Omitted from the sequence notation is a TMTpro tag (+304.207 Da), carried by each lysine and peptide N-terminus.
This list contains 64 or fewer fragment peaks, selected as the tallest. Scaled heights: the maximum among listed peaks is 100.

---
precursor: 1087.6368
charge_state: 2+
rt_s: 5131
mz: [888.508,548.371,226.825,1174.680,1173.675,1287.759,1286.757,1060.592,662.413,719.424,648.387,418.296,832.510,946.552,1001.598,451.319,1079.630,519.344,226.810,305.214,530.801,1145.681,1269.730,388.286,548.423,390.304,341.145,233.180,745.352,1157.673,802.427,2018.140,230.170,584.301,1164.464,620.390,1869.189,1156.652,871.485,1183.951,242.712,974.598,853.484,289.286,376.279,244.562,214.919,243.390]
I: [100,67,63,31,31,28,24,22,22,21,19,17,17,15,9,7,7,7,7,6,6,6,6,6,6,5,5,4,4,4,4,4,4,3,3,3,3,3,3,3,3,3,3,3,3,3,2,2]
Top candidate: LTEALNNLIPENPK (high, 99%)
Modifications: only the fixed ones
Cleavages seen: 12 of 13
Protein's organism: Bdellovibrio bacteriovorus
Observed mass: 2173.259 Da
Residues whose order the peaks leave open: P10-E11
Fragment ions:
y1+	451.319
y2+	548.371
y3+	662.413
y5+	888.508
y6+	1001.598
b1+	418.296
b2+	519.344
b3+	648.387
b4+	719.424
b5+	832.510
b6+	946.552
b7+	1060.592
b8+	1173.675
b9+	1286.757
y5-NH3+	871.485
b8-NH3+	1156.652
b9-NH3+	1269.730
a1+	390.304
a3+	620.390
a8+	1145.681
internal-PEN	341.145
intact tag	305.214
b8+ isotope	1174.680
b9+ isotope	1287.759

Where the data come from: The sample was prepared from Bdellovibrio bacteriovorus HD100. Sample conditions: strain: HD100 and K-12 MG1655; material: cell pellet; genotype: wild type; medium: Ca/HEPES buffer. Digestion of the proteins employed trypsin. MS/MS acquired on Orbitrap Fusion Lumos.